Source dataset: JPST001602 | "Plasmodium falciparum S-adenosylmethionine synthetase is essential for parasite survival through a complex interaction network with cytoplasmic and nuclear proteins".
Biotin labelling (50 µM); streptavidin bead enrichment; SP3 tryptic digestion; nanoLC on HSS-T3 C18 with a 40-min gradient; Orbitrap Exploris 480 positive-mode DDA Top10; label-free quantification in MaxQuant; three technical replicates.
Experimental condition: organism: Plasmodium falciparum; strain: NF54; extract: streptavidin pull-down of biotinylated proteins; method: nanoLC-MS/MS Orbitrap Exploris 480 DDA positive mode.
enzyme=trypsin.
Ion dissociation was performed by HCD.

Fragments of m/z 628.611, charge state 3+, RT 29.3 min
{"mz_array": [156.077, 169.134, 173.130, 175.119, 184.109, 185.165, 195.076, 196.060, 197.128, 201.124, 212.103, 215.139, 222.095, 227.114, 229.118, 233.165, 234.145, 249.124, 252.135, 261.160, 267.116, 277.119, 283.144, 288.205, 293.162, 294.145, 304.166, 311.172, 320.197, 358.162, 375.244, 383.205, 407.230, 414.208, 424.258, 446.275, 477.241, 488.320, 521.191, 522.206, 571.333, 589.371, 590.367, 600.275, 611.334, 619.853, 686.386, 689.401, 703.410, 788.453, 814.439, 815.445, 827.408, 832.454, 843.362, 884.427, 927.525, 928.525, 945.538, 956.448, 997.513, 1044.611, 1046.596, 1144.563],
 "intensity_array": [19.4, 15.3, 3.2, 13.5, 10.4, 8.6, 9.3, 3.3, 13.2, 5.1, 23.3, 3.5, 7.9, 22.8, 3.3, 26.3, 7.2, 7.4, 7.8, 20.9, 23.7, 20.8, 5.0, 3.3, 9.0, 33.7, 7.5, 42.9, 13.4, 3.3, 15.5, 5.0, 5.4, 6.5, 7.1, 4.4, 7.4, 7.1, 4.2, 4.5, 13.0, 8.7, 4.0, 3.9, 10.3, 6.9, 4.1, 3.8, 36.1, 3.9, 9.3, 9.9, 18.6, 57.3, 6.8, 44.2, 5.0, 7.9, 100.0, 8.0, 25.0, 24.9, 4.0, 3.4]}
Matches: {"MYFEEDILNEHNDSK": 0.90}
PTMs: none; Elemental formula: C81H118N20O30S; Calculated monoisotopic mass: 1882.8043 Da; Explained intensity: 6%; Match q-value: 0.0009; Order taken from the database: M1-I7, N9-E10, H11-D13, S14-K15
Peak labels:
- y2, 234.145
- y5, 600.275
- y7, 843.362
- y8, 956.448
- a2, 267.116